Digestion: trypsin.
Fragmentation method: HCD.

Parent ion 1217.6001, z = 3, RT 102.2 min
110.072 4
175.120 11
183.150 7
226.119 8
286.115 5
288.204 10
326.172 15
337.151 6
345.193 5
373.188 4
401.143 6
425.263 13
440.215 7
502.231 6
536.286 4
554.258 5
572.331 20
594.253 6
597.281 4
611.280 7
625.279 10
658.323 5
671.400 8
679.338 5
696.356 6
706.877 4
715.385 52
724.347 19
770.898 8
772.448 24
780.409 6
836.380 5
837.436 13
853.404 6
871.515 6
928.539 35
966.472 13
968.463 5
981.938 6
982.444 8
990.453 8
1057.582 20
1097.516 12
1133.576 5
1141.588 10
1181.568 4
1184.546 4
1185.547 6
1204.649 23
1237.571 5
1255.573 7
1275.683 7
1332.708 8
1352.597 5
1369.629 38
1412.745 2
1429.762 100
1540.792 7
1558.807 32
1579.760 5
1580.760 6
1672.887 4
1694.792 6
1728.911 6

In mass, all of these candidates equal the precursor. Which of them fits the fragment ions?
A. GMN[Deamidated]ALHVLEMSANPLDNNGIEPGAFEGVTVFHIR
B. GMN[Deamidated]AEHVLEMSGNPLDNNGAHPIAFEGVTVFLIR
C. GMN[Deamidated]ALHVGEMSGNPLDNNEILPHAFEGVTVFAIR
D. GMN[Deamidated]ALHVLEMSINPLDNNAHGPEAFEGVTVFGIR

A

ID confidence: 0.99
Assigned peaks: y_1+ at 175.12, y_2+ at 288.20, y_3+ at 425.26, y_4+ at 572.33, y_5+ at 671.40, y_6+ at 772.45, y_7+ at 871.52, y_8+ at 928.54, y_9+ at 1057.58, y_10+ at 1204.65, y_11+ at 1275.68, y_12+ at 1332.71, y_13+ at 1429.76, y_13++ at 715.39, y_14+ at 1558.81, y_16+ at 1728.91, y_21++ at 1141.59, b_6+ at 625.28, b_7+ at 724.35, b_8+ at 837.44, b_9+ at 966.47, b_10+ at 1097.52, b_11+ at 1184.55, b_12+ at 1255.57, b_13+ at 1369.63, b_15+ at 1579.76, b_16+ at 1694.79, b_19++ at 990.45, y_13-NH3+ at 1412.75, y_13-NH3++ at 706.88, y_14-H2O+ at 1540.79, y_14-H2O++ at 770.90, b_12-H2O+ at 1237.57, b_13-NH3+ at 1352.60, b_19-NH3++ at 981.94, a_6+ at 597.28, a_7+ at 696.36, internal-PGA at 226.12, internal-NNG at 286.12, internal-PLD at 326.17, internal-PGAF at 373.19, internal-DNNG at 401.14, internal-NPLD at 440.22, internal-PGAFE at 502.23, internal-PLDNN at 554.26, internal-PLDNNG at 611.28, H immonium at 110.07, b_19-NH3++ M+1 at 982.44, b_11+ M+1 at 1185.55, b_15+ M+1 at 1580.76